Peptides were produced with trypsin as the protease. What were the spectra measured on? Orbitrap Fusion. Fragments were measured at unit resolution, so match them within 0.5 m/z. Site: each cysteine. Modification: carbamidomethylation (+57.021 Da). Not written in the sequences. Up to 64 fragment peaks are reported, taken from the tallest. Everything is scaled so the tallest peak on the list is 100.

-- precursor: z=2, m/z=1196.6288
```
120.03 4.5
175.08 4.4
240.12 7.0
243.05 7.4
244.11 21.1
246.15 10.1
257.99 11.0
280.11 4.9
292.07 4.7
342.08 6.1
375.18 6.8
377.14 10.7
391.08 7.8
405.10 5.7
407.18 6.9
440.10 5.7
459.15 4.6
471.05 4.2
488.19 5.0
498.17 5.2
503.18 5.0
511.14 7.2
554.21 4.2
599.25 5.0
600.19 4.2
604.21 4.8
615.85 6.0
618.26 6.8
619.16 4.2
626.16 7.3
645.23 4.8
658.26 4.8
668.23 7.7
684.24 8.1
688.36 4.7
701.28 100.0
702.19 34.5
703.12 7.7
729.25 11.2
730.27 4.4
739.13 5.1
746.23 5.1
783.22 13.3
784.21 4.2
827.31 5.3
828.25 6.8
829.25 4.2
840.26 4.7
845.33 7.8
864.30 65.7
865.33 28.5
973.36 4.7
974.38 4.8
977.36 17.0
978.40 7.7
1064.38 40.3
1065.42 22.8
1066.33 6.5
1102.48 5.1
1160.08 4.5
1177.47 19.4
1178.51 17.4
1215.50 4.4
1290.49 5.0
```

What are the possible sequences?
LSGFVNQVEQLLSLYPTQEAR
Chance of being right: 0.99

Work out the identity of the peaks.
immonium F: 120.03
y1: 175.08
b3-H2O: 240.12
y2: 246.15
b3: 257.99
y3: 375.18
a4: 377.14
b4: 405.10
y4: 503.18
y5: 604.21
b6: 618.26
y6-NH3: 684.24
y6: 701.28
y6 isotope: 702.19
b7-NH3: 729.25
b7-NH3 isotope: 730.27
b7: 746.23
b8-H2O: 827.31
b8-NH3: 828.25
b8-NH3 isotope: 829.25
b8: 845.33
y7: 864.30
y7 isotope: 865.33
b9: 974.38
y8: 977.36
y8 isotope: 978.40
y9: 1064.38
y9 isotope: 1065.42
b10: 1102.48
y10: 1177.47
y10 isotope: 1178.51
b11: 1215.50
y11: 1290.49

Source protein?
Gag protein (gag, O96739, Drosophila melanogaster), residues 38 to 58.

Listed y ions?
y1, y2, y3, y4, y5, y6, y7, y8, y9, y10 and y11.

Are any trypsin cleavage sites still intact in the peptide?
The peptide contains none.